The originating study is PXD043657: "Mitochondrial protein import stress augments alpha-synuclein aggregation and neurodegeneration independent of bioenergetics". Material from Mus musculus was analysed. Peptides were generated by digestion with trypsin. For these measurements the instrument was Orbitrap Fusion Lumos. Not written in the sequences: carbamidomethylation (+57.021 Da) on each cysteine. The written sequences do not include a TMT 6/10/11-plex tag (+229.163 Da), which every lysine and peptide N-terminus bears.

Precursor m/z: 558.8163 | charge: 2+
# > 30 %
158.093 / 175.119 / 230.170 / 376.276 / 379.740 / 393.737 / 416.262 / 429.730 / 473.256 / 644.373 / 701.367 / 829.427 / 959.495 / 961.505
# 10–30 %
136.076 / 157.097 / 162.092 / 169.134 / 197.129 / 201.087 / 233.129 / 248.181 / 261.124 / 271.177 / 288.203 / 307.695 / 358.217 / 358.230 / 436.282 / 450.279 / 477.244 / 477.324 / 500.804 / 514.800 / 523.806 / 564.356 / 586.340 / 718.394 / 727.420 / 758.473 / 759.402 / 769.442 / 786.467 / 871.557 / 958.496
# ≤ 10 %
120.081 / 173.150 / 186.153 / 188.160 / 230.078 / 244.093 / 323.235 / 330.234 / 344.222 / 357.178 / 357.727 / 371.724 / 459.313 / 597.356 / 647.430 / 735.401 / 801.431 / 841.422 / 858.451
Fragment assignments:
175.119 y1
288.203 y2
416.262 y3
644.373 y5
759.402 y6
358.230 b1
473.256 b2
586.340 b3
701.367 b4
829.427 b5
158.093 y1-NH3
271.177 y2-NH3
330.234 a1
801.431 a5
357.178 internal LDQ
230.170 whole tag
Best match: QDLDQLR (99%)
Elemental formula: C44[13C]4H82N13[15N]O16; Calculated monoisotopic mass: 1115.6138 Da; Precursor error: +3.8 ppm; Backbone bonds with an ion: 6 of 6; Protein's organism: Mus musculus; Precursor neutral mass: 1115.618 Da